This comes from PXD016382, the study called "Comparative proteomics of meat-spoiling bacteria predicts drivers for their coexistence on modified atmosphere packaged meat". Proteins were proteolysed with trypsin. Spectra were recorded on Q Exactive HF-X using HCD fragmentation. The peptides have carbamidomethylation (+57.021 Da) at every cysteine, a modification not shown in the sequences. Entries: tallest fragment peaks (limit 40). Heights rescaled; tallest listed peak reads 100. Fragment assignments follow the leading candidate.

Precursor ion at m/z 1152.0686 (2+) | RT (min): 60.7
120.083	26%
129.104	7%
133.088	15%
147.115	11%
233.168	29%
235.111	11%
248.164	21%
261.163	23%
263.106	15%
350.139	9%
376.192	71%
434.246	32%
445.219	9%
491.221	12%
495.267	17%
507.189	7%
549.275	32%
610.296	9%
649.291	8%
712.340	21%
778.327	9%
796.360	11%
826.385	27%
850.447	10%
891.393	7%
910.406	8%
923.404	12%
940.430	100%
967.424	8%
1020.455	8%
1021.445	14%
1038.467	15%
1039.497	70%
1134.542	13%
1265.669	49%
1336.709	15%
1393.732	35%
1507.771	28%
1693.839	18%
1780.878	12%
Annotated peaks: 120.083: imm F, 129.104: y1-H2O, 147.115: y1, 233.168: a2, 235.111: internal FS, 248.164: y2, 261.163: b2, 263.106: internal FD, 350.139: internal DFS, 376.192: b3, 434.246: y3, 507.189: internal NNYD, 549.275: y4, 610.296: b5, 712.340: y5, 796.360: b7, 826.385: y6, 910.406: b8, 923.404: y7-NH3, 940.430: y7, 967.424: b9, 1020.455: b10-H2O, 1021.445: b10-NH3, 1038.467: b10, 1039.497: y8, 1265.669: y10, 1336.709: y11, 1393.732: y12, 1507.771: y13, 1693.839: y15, 1780.878: y16
Candidate peptides:
#1 LFDFSGENGAILVNNYDWTK (0.99)
Modifications: none
Elemental formula: C106H151N25O33
Theoretical neutral mass: 2302.0906 Da
Precursor mass error: +13.9 ppm
Cleavages seen: 16 of 19
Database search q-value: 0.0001
Protein's organism: Brochothrix thermosphacta